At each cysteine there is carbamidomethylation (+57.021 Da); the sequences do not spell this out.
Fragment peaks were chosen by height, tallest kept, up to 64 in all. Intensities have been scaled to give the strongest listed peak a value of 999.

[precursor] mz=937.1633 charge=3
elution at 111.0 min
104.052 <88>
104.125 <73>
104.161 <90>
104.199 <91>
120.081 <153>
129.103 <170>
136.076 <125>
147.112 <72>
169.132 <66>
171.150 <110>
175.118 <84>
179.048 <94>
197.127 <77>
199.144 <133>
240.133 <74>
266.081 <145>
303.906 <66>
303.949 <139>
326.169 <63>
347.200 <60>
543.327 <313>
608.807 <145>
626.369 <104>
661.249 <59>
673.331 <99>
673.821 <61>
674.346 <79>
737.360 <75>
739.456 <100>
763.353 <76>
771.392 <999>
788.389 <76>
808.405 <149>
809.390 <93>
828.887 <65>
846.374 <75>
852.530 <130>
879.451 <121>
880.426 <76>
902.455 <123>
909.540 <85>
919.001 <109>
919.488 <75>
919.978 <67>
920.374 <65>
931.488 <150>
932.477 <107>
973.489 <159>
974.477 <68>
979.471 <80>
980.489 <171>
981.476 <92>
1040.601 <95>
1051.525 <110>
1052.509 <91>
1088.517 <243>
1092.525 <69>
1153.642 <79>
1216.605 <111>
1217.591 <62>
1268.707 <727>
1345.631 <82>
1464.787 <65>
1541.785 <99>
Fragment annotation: {"175.118": "y1", "347.200": "y3", "543.327": "y5", "902.455": "y8", "973.489": "y9", "1088.517": "y10", "1216.605": "y11", "608.807": "y11²⁺", "1345.631": "y12", "673.331": "y12²⁺", "1541.785": "y14", "771.392": "y14²⁺", "979.471": "y18²⁺", "626.369": "b6", "739.456": "b7", "852.530": "b8", "909.540": "b9", "1040.601": "b10", "1268.707": "b12", "919.001": "b17²⁺", "931.488": "precursor-NH3³⁺", "169.132": "int. PV-CO", "197.127": "int. PV", "326.169": "int. LDP", "104.052": "M immonium"}
Sequence: GRDLAILLGMLDPVEKDANNMPVTAR (prob. 0.99)
Error: +1.9 ppm
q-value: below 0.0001
From protein: Peroxiredoxin-6 (Prdx6, Q6A0D0)
Location: 110-135
Organism: Mus musculus
Precursor neutral mass: 2808.468 Da

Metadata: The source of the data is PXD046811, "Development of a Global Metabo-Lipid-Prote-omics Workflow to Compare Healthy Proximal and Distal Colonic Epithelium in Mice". The sample derives from Mus musculus. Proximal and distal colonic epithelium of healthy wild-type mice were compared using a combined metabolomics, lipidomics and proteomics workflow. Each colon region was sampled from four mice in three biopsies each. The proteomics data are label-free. Conditions of this sample: genotype: wild type; health: healthy. Digestion of the proteins employed trypsin. Which instrument and fragmentation? Q Exactive HF-X and HCD.